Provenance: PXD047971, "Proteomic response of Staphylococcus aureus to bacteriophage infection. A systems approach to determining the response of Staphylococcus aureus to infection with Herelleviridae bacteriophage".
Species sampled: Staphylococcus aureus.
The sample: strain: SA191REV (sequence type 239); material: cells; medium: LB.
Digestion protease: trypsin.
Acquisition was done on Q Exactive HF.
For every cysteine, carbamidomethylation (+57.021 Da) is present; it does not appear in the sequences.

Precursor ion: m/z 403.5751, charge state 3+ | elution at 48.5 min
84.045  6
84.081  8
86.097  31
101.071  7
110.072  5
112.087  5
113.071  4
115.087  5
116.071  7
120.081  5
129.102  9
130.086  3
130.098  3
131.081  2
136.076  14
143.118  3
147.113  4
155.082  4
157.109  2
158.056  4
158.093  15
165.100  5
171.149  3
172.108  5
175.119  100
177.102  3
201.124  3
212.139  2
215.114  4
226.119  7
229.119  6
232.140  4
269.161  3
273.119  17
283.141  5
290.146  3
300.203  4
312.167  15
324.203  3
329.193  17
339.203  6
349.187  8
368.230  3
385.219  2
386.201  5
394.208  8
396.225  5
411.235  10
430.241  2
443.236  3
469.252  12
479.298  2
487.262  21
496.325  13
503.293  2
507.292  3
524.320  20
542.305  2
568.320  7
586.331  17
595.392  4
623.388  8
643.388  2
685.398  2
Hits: {"KGPQIVVGTPGR": "high"}
Modified residues: none
Theoretical neutral mass: 1207.7037 Da
Cleavages seen: 8 of 11
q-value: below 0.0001
From protein: DEAD-box ATP-dependent RNA helicase CshA (cshA, Q99SH6)
Position in protein: 118-129
What each peak is: immonium Q-NH3 = 84.045, immonium K-NH3 = 84.081, immonium L/I = 86.097, immonium Q = 101.071, immonium R-NH3 = 112.087, internal-GP = 155.082, y1-H2O = 157.109, y1-NH3 = 158.093, y3++ = 165.100, y1 = 175.119, y2-NH3 = 215.114, internal-PQ = 226.119, y2 = 232.140, internal-GPQ = 283.141, y3-NH3 = 312.167, y3 = 329.193, internal-PQI = 339.203, b4-NH3 = 394.208, internal-GPQI = 396.225, b4 = 411.235, y4 = 430.241, y5-H2O = 469.252, y5 = 487.262, a5 = 496.325, y10-H2O++ = 503.293, b5-NH3 = 507.292, b5 = 524.320, y6-H2O = 568.320, y6 = 586.331, a6 = 595.392, b6 = 623.388, y7 = 685.398